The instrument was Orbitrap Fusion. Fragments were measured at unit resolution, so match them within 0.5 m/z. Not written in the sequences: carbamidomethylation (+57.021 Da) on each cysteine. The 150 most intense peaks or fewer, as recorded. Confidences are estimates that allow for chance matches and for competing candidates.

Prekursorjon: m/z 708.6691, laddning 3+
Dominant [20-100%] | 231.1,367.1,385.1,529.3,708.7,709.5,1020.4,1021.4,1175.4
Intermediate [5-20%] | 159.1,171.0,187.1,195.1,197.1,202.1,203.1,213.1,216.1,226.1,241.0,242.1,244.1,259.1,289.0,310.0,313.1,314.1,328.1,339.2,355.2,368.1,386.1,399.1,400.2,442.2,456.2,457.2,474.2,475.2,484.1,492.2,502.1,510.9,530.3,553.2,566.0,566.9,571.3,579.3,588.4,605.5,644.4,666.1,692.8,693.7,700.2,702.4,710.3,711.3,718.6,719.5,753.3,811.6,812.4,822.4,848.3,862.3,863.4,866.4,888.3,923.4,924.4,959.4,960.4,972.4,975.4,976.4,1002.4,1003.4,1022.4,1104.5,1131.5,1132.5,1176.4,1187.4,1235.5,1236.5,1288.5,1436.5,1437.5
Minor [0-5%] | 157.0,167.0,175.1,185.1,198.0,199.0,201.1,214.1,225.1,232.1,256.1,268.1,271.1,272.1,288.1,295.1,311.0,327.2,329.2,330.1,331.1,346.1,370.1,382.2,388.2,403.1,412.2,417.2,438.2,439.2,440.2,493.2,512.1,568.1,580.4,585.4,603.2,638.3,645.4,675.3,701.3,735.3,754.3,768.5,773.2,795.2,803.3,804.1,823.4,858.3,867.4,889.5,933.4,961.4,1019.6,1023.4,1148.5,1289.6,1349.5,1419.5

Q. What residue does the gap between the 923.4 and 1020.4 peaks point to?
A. Gap 97.0: proline (P), residue mass 97.1.

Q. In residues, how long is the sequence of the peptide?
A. Number of residues: 20.

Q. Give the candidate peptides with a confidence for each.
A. EESGVSVSNSQPTNESHSIK[Label:13C(6)15N(2)]
Confidence: 99%

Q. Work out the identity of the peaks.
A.
a_2	231.1
b_2-H2O	241.0
b_2	259.1
y_2	268.1
b_3-H2O	328.1
b_3	346.1
y_3	355.2
b_4-H2O	385.1
b_4-H2O iso1	386.1
b_4	403.1
y_4-NH3	475.2
y_4	492.2
y_9++	510.9
b_11++	553.2
y_5	579.3
y_5 iso1	580.4
y_15++	812.4
y_7	822.4
y_7 iso1	823.4
y_8	923.4
y_8 iso1	924.4
y_9-H2O	1002.4
y_9-H2O iso1	1003.4
y_9	1020.4
y_9 iso1	1021.4
b_11	1104.5
y_10	1148.5
y_11	1235.5
y_11 iso1	1236.5

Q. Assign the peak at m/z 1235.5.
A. Peak m/z 1235.5 -> y_11: the last 11 residues (SQPTNESHSIK), charge 1+.

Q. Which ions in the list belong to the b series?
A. b2, b3, b4 and b11.

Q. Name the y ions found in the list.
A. y2, y3, y4, y5, y7, y8, y9, y10, y11 and y15.